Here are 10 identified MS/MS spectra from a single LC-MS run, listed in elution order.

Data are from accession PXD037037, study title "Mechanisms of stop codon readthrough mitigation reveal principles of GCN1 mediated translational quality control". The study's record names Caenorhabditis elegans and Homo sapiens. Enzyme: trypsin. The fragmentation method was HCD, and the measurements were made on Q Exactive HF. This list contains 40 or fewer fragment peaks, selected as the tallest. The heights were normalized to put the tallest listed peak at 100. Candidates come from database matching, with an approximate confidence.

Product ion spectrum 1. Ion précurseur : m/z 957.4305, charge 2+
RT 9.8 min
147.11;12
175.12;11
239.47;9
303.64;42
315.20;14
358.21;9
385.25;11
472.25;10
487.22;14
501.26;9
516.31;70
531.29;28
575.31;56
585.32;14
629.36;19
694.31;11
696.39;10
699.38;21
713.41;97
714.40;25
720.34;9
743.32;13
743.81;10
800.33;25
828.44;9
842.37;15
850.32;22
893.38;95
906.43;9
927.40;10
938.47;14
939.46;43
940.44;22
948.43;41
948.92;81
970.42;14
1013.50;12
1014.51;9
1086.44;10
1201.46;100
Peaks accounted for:
147.11: y1
315.20: y3
487.22: b4
696.39: y6-NH3
713.41: y6
743.32: b12 2+
800.33: b13 2+
828.44: y7
842.37: b7
939.46: y8-H2O
940.44: y8-NH3
948.43: precursor-H2O 2+
948.92: precursor-NH3 2+
1086.44: b9
1201.46: b10
Shortlist: {"SRENPEEDEDQRNPAK": "probable"}
Modified residues: none
Elemental formula: C75H120N26O33
Precursor error: -2.4 ppm
Backbone bonds with an ion: 7 of 15
Protein: Sterol O-acyltransferase 1 (SOAT1, P35610)
Species: Homo sapiens
Residues whose order the peaks leave open: S1-N4, P5-E7, D8-E9, Q11-R12, P14-A15

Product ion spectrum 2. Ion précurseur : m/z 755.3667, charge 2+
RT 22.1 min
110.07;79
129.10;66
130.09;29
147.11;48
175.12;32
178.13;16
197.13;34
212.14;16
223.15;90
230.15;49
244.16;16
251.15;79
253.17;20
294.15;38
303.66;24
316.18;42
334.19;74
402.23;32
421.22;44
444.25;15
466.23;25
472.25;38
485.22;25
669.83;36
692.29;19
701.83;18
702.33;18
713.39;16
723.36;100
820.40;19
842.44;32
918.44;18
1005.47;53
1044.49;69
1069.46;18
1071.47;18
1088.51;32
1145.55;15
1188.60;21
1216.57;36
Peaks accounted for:
129.10: y1-H2O
130.09: y1-NH3
147.11: y1
230.15: y2-CH4SO
253.17: b2-NH3
294.15: y2
402.23: y4-CH4SO
444.25: a4
466.23: y4
472.25: b4
713.39: b7
723.36: precursor-CH4SO 2+
842.44: b8
1044.49: b10
1216.57: b12
Shortlist: {"LRSDAGLESDTAM(+15.99)K": "probable"}
Modified residues: oxidation on M13
Elemental formula: C60H104N18O25S
Precursor error: +3.2 ppm
Backbone bonds with an ion: 6 of 13
Protein: Nucleolar RNA helicase 2 (DDX21, Q9NR30)
Species: Homo sapiens
Residues whose order the peaks leave open: L1-D4, A5-L7, S9-D10, T11-A12

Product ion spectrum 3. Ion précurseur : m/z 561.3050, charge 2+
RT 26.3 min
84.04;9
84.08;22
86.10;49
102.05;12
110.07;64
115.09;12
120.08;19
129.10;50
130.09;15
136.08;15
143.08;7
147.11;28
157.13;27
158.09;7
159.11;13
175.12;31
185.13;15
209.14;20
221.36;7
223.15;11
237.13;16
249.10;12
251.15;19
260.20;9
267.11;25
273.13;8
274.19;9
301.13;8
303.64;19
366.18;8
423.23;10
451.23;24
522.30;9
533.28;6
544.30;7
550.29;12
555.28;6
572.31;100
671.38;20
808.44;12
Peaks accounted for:
84.04: Imm-E-H2O
86.10: Imm-L/I
102.05: Imm-E
110.07: Imm-H
157.13: a2
158.09: y1-NH3
175.12: y1
185.13: b2
209.14: HV-CO internal
237.13: HV internal
249.10: EH-H2O internal
267.11: EH internal
274.19: y2
366.18: EHV internal
423.23: a4
451.23: b4
522.30: a5
550.29: b5
555.28: y5-NH3
572.31: y5
671.38: y6
808.44: y7
Shortlist: {"ALEHVPNSVR": "secure"}
Modified residues: none
Elemental formula: C48H80N16O15
Precursor error: -3.1 ppm
Backbone bonds with an ion: 6 of 9
Protein: Pre-mRNA-processing factor 6 (PRPF6, O94906)
Species: Homo sapiens
Residues whose order the peaks leave open: A1-L2, P6-S8

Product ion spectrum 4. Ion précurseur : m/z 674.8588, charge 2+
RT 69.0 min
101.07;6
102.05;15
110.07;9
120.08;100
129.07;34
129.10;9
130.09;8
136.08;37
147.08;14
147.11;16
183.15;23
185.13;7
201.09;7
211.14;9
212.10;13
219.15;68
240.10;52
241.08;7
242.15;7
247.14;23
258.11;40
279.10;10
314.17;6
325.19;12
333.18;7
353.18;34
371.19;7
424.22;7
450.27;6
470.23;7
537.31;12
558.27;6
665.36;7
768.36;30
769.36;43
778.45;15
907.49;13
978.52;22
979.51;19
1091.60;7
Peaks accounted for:
101.07: Imm-Q
102.05: a1
120.08: Imm-F
129.10: y1-H2O
130.09: y1-NH3
147.11: y1
185.13: LA internal
201.09: AE internal
219.15: FV-CO internal
240.10: b2-H2O
242.15: QL internal
247.14: FV internal
258.11: b2
314.17: LAE internal
353.18: b3-H2O
371.19: b3
424.22: b4-H2O
450.27: y4
537.31: y5
665.36: y6
778.45: y7
907.49: y8
978.52: y9
1091.60: y10
Shortlist: {"EQLAELQSGFVK": "secure"}
Modified residues: none
Elemental formula: C60H97N15O20
Precursor error: -0.3 ppm
Backbone bonds with an ion: 8 of 11
Protein: Golgin subfamily A member 2 (GOLGA2, Q08379)
Species: Homo sapiens
Residues whose order the peaks leave open: E1-Q2, G9-V11

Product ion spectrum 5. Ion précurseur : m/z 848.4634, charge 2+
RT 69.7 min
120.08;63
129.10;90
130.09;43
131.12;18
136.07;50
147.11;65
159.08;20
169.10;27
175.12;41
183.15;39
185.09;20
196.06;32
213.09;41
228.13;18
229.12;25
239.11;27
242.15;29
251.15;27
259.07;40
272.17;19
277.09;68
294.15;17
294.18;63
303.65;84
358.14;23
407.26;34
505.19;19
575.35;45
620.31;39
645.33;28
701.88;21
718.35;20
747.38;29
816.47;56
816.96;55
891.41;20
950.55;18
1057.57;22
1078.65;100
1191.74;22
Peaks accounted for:
120.08: Imm-F
129.10: y1-H2O
130.09: y1-NH3
147.11: y1
169.10: PA internal
213.09: b2-CH4SO
229.12: VE internal
259.07: b2-H2O
277.09: b2
294.18: y2
358.14: b3-H2O
407.26: y3
505.19: b4
575.35: y5
645.33: b11 2+
701.88: b12 2+
1057.57: b9-CH4SO
1078.65: y9
1191.74: y10
Shortlist: {"EM(+15.99)VELPLRHPALFK": "secure"}
Modified residues: oxidation on M2
Elemental formula: C78H126N20O20S
Precursor error: -3.3 ppm
Backbone bonds with an ion: 7 of 13
Protein: Transitional endoplasmic reticulum ATPase (VCP, P55072)
Species: Homo sapiens
Residues whose order the peaks leave open: E1-M2, V3-E4, P6-H9, P10-A11

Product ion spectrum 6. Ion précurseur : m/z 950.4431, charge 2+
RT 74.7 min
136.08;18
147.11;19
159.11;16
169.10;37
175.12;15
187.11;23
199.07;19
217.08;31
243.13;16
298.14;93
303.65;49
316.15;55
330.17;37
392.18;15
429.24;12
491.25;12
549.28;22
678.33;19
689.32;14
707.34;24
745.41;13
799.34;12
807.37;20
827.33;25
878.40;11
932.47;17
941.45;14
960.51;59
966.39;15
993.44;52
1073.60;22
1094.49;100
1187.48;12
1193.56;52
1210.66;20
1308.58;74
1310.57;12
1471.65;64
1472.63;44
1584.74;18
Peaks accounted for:
136.08: Imm-Y
147.11: y1
159.11: a2
169.10: b2-H2O
187.11: b2
199.07: SE-H2O internal
217.08: SE internal
243.13: EL internal
298.14: b3-H2O
316.15: b3
330.17: SEL internal
392.18: LYD internal
429.24: b4
491.25: LYDV internal
549.28: y4
678.33: y5
689.32: b6-H2O
807.37: y6
941.45: precursor-H2O 2+
993.44: y7
1094.49: y8
1193.56: y9
1308.58: y10
1471.65: y11
1584.74: y12
Shortlist: {"VSELYDVTWEEMRDK": "secure"}
Modified residues: none
Elemental formula: C83H126N20O29S
Precursor error: -0.2 ppm
Backbone bonds with an ion: 11 of 14
Protein: ER membrane protein complex subunit 2 (EMC2, Q15006)
Species: Homo sapiens
Residues whose order the peaks leave open: V1-S2, M12-D14

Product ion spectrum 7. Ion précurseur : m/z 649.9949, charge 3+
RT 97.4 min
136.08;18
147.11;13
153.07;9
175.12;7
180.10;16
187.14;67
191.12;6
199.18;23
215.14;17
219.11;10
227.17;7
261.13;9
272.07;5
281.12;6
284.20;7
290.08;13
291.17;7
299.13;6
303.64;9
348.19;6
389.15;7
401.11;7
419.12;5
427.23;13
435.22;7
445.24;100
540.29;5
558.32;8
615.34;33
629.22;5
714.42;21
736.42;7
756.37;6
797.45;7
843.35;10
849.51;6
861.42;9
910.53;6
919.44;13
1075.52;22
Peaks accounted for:
147.11: y1
187.14: a2
199.18: IL-CO internal
215.14: b2
227.17: IL internal
261.13: LM(+15.99) internal
272.07: EC(+57.02)-H2O internal
290.08: EC(+57.02) internal
291.17: y3
299.13: PGSG internal
348.19: y4
389.15: C(+57.02)EV internal
401.11: EEC(+57.02)-H2O internal
419.12: EEC(+57.02) internal
427.23: y5-H2O
445.24: y5
558.32: y6
615.34: y7
714.42: y8
797.45: y9-CH4SO
843.35: b7-H2O
910.53: y10-CH4SO
Shortlist: {"TIEEC(+57.02)EVILM(+15.99)VGLPGSGK": "probable"}
Modified residues: carbamidomethylation on C5 and oxidation on M10
Elemental formula: C83H142N20O29S2
Precursor error: -3.3 ppm
Backbone bonds with an ion: 8 of 17
Protein: Heterogeneous nuclear ribonucleoprotein U-like protein 2 (HNRNPUL2, Q1KMD3)
Species: Homo sapiens
Residues whose order the peaks leave open: T1-I2, E3-M10, S16-G17

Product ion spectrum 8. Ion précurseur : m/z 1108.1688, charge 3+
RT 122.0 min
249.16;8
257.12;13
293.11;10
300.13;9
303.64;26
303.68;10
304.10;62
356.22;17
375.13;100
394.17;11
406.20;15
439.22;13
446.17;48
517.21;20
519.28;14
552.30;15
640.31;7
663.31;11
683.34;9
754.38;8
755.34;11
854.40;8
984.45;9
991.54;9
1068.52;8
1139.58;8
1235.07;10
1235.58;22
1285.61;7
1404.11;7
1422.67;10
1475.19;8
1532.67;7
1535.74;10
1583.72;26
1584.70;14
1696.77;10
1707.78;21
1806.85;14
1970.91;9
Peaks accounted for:
257.12: NAA internal
293.11: YE internal
300.13: PMA internal
304.10: b2
375.13: b3
406.20: LYE internal
439.22: y3
446.17: b4
517.21: b5
552.30: y4
663.31: PMASLY internal
683.34: y5
754.38: y6
854.40: y15 2+
984.45: y8
1235.07: y22 2+
1235.58: y22 2+ M+1
1285.61: y11
1422.67: y12
1535.74: y13
1707.78: y15
1806.85: y16
Shortlist: {"(+42.01)-M(+15.99)NAAASSYPMASLYVGDLHSDVTEAMLYEK": "secure"}
Modified residues: acetylation on the N-terminus and oxidation on M1
Elemental formula: C144H220N34O50S3
Precursor error: -1.0 ppm
Backbone bonds with an ion: 15 of 29
Protein: Polyadenylate-binding protein 4 (PABPC4, Q13310)
Species: Homo sapiens
Residues whose order the peaks leave open: M1-N2, S6-Y8, P9-Y14, G16-D17, S20-V22, T23-E24, Y28-K30

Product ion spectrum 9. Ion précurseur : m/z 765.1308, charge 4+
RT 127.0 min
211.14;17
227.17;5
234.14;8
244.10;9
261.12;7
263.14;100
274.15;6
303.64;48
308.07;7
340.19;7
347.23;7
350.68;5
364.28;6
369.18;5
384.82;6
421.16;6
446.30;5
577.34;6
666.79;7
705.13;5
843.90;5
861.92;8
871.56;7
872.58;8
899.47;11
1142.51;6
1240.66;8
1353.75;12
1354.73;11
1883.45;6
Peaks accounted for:
234.14: y2
261.12: b2
347.23: y3
446.30: y4
577.34: y5
899.47: y8
1240.66: y11
1353.75: y12
Shortlist: {"IM(+15.99)PLEDM(+15.99)NEFTTHILEVINAHMVLSK": "probable"}
Modified residues: oxidation on M2 and oxidation on M7
Elemental formula: C134H217N33O42S3
Precursor error: -2.6 ppm
Backbone bonds with an ion: 8 of 25
Protein: Replication protein A 32 kDa subunit (RPA2, P15927)
Species: Homo sapiens
Residues whose order the peaks leave open: I1-M2, P3-I14, E16-I18, N19-H21, S25-K26

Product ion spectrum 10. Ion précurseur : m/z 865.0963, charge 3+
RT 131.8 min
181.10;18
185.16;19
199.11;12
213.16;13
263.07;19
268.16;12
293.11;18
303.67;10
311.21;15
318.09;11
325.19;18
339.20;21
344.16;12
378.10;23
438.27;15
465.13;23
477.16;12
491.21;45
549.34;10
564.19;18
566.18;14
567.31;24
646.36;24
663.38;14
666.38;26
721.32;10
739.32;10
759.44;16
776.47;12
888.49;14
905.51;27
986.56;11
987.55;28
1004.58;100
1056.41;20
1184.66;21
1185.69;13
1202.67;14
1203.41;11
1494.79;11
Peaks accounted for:
181.10: PT-H2O internal
185.16: VI-CO internal
199.11: PT internal
213.16: VI internal
263.07: DM(+15.99) internal
268.16: b3
293.11: YE internal
311.21: a4
318.09: SDD internal
325.19: PLN internal
339.20: b4
378.10: DDM(+15.99) internal
438.27: PLNL internal
465.13: SDDM(+15.99) internal
477.16: DDM(+15.99)V internal
491.21: PTYE internal
549.34: b6
567.31: PLNLE internal
646.36: b7-NH3
663.38: b7
666.38: PLNLEV internal
759.44: b8-NH3
776.47: b8
888.49: b9-NH3
905.51: b9
986.56: b10-H2O
987.55: b10-NH3
1004.58: b10
1184.66: b12-H2O
1202.67: b12
1494.79: b14
Shortlist: {"LGPAPLNLEVPTYEFTSDDM(+15.99)VIVG": "probable"}
Modified residues: oxidation on M20
Elemental formula: C117H181N25O39S
Precursor error: +0.1 ppm
Backbone bonds with an ion: 9 of 23
Protein: Cytochrome b-c1 complex subunit Rieske, mitochondrial (UQCRFS1, P47985)
Species: Homo sapiens
Residues whose order the peaks leave open: L1-P3, P5-L6, P11-T12, Y13-E14, F15-G24